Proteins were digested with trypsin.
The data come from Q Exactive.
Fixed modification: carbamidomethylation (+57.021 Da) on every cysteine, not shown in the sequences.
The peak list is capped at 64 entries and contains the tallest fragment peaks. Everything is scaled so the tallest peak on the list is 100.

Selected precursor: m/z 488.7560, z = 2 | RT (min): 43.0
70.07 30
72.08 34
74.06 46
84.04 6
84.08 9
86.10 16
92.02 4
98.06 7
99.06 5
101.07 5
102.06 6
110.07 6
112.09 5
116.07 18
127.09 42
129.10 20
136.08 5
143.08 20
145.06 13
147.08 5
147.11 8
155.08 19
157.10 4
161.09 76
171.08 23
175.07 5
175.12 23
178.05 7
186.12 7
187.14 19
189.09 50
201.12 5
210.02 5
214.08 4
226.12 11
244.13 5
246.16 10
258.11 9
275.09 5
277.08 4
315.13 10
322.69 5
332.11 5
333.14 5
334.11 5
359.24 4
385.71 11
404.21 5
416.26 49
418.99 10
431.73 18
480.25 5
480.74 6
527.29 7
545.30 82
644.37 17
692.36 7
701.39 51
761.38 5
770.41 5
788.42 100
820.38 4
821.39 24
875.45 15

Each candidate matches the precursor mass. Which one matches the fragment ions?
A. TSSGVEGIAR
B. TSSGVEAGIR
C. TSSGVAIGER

Chosen: A (TSSGVEGIAR). Tally of matched b and y ions: 12 for A, 10 for B and 9 for C.

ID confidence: 99%
Explained peaks: 72.08 Imm-V, 74.06 a1, 84.04 Imm-E-H2O, 86.10 Imm-L/I, 102.06 Imm-E, 112.09 Imm-R-NH3, 129.10 int GV-CO, 145.06 int SG, 147.08 int SS-CO, 157.10 int GV, 161.09 a2, 171.08 b2-H2O, 175.07 int SS, 175.12 y1, 189.09 b2, 226.12 int SGV-H2O, 244.13 int SGV, 246.16 y2, 258.11 b3-H2O, 315.13 b4-H2O, 322.69 y6²⁺, 333.14 b4, 359.24 y3, 385.71 y8-H2O²⁺, 416.26 y4, 527.29 y5-H2O, 545.30 y5, 644.37 y6, 701.39 y7, 770.41 y8-H2O, 788.42 y8, 875.45 y9